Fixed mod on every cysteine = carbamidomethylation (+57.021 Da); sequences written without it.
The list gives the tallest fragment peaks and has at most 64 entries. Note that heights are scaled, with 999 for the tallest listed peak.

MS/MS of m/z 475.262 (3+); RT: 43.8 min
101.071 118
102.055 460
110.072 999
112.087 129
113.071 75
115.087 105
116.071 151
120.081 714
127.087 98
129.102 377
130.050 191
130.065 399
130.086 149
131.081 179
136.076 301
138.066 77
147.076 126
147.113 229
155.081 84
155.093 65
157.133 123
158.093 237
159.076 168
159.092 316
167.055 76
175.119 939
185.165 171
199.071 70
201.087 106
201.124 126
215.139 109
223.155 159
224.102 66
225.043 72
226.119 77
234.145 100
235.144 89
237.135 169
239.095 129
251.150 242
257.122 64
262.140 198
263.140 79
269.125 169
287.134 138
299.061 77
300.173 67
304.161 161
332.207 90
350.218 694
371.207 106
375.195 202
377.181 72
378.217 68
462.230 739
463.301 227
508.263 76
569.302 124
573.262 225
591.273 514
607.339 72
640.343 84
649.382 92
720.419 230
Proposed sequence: LVHLWALESAER - 0.99
Modified residues: none; Calculated mass: 1422.7619 Da; Intensity explained: 60%; Bond coverage: 9 of 11; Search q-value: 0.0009; Order not shown by the fragments: L1-H3
Peak labels:
| m/z | ion |
|---|---|
| 175.119 | y1 |
| 304.161 | y2 |
| 375.195 | y3 |
| 462.230 | y4 |
| 591.273 | y5 |
| 350.218 | b3 |
| 463.301 | b4 |
| 649.382 | b5 |
| 720.419 | b6 |
| 158.093 | y1-NH3 |
| 287.134 | y2-NH3 |
| 573.262 | y5-H2O |
| 332.207 | b3-H2O |
| 185.165 | a2 |
| 131.081 | int SA-CO |
| 159.076 | int SA |
| 201.087 | int AE |
| 223.155 | int HL-CO |
| 237.135 | int VH |
| 251.150 | int HL |
| 300.173 | int LW |
| 371.207 | int LWA |
| 508.263 | int HLWA |
| 102.055 | E immonium |
| 110.072 | H immonium |
| 112.087 | R-NH3 immonium |
| 159.092 | W immonium |

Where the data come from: Cleavage enzyme: trypsin. Dissociation method: HCD.